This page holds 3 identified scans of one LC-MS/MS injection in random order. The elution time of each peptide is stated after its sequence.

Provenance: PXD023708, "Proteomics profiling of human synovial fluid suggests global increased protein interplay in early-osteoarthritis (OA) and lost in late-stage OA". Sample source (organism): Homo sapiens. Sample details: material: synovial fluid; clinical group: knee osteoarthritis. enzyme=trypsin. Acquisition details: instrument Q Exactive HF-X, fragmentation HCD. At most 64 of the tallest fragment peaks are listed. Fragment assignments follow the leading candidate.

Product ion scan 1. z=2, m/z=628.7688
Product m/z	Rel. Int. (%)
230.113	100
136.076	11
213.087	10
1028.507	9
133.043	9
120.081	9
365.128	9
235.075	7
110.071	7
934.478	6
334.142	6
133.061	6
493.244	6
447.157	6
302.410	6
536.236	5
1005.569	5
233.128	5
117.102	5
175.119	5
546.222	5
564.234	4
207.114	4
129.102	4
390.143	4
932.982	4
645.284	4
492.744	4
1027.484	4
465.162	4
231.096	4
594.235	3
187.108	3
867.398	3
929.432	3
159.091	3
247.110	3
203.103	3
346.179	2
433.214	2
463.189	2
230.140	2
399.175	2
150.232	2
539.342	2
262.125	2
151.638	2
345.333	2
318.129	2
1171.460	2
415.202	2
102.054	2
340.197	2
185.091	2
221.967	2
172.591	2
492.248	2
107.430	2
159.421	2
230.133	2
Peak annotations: 133.061: y1; 230.113: y2; 390.143: y3; 447.157: y4; 594.235: y5; 231.096: b2; 318.129: b3; 465.162: b4; 564.234: b5; 867.398: b8; 213.087: b2-H2O; 546.222: b5-H2O; 645.284: b6-H2O; 203.103: a2; 536.236: a5; 235.075: internal-SM[Oxidation]; 247.110: internal-M[Oxidation]V; 334.142: internal-SM[Oxidation]V; 346.179: internal-M[Oxidation]VV; 365.128: internal-FGC[Carbamidomethyl]; 433.214: internal-SM[Oxidation]VV; 463.189: internal-ESM[Oxidation]V; 493.244: internal-M[Oxidation]VVF; 102.054: imm E; 120.081: imm F; 133.043: imm C(cam)
Peptide matches:
  TESM[Oxidation]VVFGC[Carbamidomethyl]PN (prob. 99%)
tR = 51.9 min

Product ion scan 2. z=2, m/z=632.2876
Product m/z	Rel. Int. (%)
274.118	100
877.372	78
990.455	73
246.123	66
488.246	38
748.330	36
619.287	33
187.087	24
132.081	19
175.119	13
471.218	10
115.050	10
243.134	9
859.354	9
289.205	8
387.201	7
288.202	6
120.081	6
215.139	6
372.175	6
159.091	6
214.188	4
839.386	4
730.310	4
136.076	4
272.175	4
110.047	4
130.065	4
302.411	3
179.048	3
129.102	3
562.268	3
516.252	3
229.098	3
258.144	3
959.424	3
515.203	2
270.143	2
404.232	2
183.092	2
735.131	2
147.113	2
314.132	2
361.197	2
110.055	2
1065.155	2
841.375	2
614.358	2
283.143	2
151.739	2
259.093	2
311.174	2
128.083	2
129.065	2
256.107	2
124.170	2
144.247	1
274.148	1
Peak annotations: 175.119: y1; 488.246: y4; 619.287: y5; 748.330: y6; 877.372: y7; 990.455: y8; 274.118: b2; 387.201: b3; 471.218: y4-NH3; 859.354: y7-H2O; 256.107: b2-H2O; 246.123: a2; 215.139: internal-IE-CO; 243.134: internal-IE; 259.093: internal-EE; 314.132: internal-PSE; 372.175: internal-IEE; 159.091: imm W
Peptide matches:
  SWIEEMPSER (prob. 99%)
tR = 57.8 min

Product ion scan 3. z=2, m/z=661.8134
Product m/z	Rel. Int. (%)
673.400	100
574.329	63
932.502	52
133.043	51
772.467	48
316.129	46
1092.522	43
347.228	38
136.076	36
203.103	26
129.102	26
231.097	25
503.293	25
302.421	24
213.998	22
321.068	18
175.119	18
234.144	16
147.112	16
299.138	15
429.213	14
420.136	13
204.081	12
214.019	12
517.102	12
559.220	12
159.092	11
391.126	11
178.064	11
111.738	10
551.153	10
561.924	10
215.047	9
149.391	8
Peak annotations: 175.119: y1; 503.293: y4; 574.329: y5; 673.400: y6; 772.467: y7; 932.502: y8; 1092.522: y9; 231.097: b2; 391.126: b3; 551.153: b4; 203.103: a2; 321.068: internal-C[Carbamidomethyl]C[Carbamidomethyl]; 420.136: internal-C[Carbamidomethyl]C[Carbamidomethyl]V; 133.043: imm C(cam)
Peptide matches:
  TEC[Carbamidomethyl]C[Carbamidomethyl]VVASQLR (prob. 99%)
tR = 28.1 min